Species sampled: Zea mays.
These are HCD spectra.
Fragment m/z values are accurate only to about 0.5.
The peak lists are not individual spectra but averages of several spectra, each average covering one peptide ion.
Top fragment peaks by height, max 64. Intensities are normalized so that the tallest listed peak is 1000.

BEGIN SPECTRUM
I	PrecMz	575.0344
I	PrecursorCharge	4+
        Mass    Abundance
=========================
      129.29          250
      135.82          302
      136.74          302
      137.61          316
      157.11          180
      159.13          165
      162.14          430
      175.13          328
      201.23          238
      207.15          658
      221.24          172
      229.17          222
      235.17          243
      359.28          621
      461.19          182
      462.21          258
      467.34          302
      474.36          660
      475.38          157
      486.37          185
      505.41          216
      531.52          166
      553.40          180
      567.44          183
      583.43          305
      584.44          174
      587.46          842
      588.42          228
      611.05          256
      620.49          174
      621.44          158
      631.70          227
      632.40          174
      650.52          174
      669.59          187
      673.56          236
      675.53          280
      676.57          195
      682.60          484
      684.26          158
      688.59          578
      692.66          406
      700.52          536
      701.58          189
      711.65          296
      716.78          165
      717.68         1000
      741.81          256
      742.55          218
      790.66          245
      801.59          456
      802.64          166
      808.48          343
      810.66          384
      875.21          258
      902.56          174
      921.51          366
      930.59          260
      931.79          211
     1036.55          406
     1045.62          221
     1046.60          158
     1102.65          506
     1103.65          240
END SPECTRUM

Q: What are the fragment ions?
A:
175.13: y1 +R
359.28: y3 +IA
474.36: y4 +D
587.46: y5 +L
700.52: y6 +L
801.59: y7 +T
930.59: y8 +E
1045.62: y9 +D
1102.65: y10 +G
620.49: y11^2 +H
692.66: y13^2 +SG
462.21: y13^3
741.81: y14^2 +V
810.66: y15^2 +H
875.21: y16^2 +E
669.59: y19^3 +GSL
688.59: y20^3 +G
717.68: y21^3 +S
235.17: b2 +FS
229.17: y2-NH3
675.53: b14-H2O^2
790.66: b16-H2O^2
207.15: a2
475.38: y4 M+1
588.42: y5 M+1
701.58: y6 M+1
802.64: y7 M+1
1046.60: y9 M+1
1103.65: y10 M+1

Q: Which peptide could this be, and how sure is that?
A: FSGGSLEHVSGHGDETLLDIAR
Posterior probability: 99%

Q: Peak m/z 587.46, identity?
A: The ion observed at m/z 587.46 is y5. It represents the last 5 residues (LDIAR), charge 1+.